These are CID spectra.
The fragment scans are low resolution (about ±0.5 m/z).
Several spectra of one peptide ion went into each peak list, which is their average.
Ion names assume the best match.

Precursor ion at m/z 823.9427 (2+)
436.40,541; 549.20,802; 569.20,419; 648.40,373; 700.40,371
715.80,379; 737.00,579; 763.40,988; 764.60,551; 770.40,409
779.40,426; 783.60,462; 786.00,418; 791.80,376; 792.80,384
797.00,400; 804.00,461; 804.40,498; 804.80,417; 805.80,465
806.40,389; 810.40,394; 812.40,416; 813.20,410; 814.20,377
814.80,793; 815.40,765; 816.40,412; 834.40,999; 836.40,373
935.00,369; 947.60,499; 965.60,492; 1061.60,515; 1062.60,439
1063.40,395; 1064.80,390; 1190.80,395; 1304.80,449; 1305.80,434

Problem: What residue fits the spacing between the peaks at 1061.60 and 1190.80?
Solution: Between the peaks lies a gap of 129.20, matching glutamate (E), for which the residue mass is 129.04.

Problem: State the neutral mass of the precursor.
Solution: (m/z − 1.00728) × 2 = 1645.871 Da.

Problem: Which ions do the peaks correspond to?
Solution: 436.40 -> y4; 549.20 -> y5 +L; 763.40 -> y7 +TI; 834.40 -> y8 +A; 947.60 -> y9 +L; 1061.60 -> y10 +N; 1190.80 -> y11 +E; 1304.80 -> y12 +N; 700.40 -> b7; 569.20 -> b6-NH3; 814.80 -> p-H2O^2; 764.60 -> y7+i; 1062.60 -> y10+i; 1305.80 -> y12+i

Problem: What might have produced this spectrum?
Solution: VGSVNENLATILM[+15.9949]AAK
Confidence: 99%
Alternatives: none

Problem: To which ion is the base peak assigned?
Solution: m/z 834.40 is identified as y8, representing the last 8 residues (ATILMAAK), charge 1+.

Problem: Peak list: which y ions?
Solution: y4, y5, y7, y8, y9, y10, y11 and y12.